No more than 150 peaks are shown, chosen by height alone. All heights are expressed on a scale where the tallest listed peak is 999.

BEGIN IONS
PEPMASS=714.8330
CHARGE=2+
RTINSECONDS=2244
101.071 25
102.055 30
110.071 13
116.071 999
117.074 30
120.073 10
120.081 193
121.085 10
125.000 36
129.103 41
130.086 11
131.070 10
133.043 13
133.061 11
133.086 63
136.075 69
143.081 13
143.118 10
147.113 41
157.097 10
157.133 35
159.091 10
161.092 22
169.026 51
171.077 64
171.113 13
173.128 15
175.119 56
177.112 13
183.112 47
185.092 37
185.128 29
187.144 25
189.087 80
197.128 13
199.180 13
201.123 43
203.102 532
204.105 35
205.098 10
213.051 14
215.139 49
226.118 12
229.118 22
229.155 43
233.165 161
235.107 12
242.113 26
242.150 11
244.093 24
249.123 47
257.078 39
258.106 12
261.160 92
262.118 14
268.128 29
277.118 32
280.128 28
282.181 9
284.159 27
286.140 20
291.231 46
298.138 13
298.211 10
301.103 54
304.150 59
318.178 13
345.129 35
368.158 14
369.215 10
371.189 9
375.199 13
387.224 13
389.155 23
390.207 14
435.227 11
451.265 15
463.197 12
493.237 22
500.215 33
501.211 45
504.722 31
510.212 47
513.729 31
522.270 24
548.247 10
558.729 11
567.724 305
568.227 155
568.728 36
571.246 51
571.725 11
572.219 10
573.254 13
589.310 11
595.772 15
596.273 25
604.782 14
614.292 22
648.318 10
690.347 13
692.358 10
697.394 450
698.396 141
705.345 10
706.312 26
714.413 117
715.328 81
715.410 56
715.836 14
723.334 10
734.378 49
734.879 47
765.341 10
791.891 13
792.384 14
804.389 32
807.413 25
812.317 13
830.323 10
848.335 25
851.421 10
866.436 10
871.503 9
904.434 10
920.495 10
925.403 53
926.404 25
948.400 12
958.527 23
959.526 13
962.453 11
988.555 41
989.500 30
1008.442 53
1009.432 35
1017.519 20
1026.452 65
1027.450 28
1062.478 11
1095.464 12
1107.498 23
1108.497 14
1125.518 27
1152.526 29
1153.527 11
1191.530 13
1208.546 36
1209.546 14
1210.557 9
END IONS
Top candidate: LFGGFNSSDTVTSP
P(correct): 99%
Modifications: none
Molecular formula: C63H93N15O23
Bond coverage: 9 of 13
Taxon: Homo sapiens
Termini: one end was not made by the enzyme
Residues the ladder does not order: L1-F2, N6-D9
Annotated peaks: 116.071 (y1), 117.074 (y1 13C), 120.081 (Imm-F), 121.085 (Imm-F 13C), 161.092 (int TS-28), 171.077 (int TS-18), 173.128 (int TV-28), 183.112 (int TV-18), 185.092 (y2-18), 189.087 (int TS), 201.123 (int TV), 203.102 (y2), 204.105 (y2 13C), 205.098 (int FG), 233.165 (a2), 261.160 (b2), 262.118 (int FN), 286.140 (y3-18), 304.150 (y3), 318.178 (b3), 375.199 (b4), 522.270 (b5), 925.403 (b9), 926.404 (b9 13C), 1008.442 (b10-18), 1009.432 (b10-17), 1026.452 (b10), 1027.450 (b10 13C), 1107.498 (b11-18), 1108.497 (b11-18 13C), 1125.518 (b11), 1208.546 (b12-18), 1209.546 (b12-18 13C), 1210.557 (b12-18 13C2)

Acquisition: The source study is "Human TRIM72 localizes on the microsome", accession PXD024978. Derived from Homo sapiens. Conditions of this sample: strain: HEK293T; material: TRIM72-bound microvesicle fraction (size exclusion chromatography); genotype: overexpression of 2xStrep-tagged human TRIM72; time: 48 h after transfection; extract: streptactin affinity purification and size exclusion fraction, FASP digest. Digestion protease: trypsin. Instrument: Q Exactive; fragmentation: HCD.